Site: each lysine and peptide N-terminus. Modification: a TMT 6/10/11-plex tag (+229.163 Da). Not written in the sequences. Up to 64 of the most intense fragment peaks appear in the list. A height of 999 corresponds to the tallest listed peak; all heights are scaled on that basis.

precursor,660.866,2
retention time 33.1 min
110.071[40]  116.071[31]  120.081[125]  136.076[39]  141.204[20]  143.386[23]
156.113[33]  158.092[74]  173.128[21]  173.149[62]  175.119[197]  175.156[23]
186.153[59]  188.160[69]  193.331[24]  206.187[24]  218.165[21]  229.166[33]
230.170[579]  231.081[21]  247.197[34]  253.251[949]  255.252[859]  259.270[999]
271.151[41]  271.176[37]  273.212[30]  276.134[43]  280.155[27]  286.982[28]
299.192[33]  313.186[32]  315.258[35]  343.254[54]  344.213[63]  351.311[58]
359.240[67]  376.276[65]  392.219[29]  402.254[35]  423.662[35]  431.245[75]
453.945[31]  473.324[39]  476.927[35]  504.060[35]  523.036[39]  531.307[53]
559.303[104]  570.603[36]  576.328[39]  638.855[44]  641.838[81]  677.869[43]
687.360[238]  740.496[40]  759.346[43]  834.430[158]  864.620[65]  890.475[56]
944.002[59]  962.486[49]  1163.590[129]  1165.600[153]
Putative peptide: NSQQFQALR
Estimated confidence: very high, 99%
Chemical formula: C54[13C]4H94N17[15N]O17 | Bond coverage: 7 of 8 | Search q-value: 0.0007 | Source protein: Ubiquitin receptor RAD23 (KIW84_066126, A0A9D4WIP7) | Position in protein: 287-295 | Species: Pisum sativum | Order not shown by the fragments: A7-L8
Peak assignments: 230.170 cleaved tag, 687.360 b4, 175.119 y1, 834.430 b5, 120.081 F immonium, 559.303 b3, 431.245 b2, 158.092 y1-NH3, 359.240 y3, 344.213 b1, 890.475 y7, 531.307 a3, 962.486 b6, 271.176 y2-NH3

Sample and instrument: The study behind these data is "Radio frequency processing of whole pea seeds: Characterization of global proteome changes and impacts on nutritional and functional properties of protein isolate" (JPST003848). The biological material was derived from Lathyrus oleraceus subsp. oleraceus. Experimental condition: material: seed protein isolate. Proteolysis: trypsin. The peptides were measured on Q Exactive.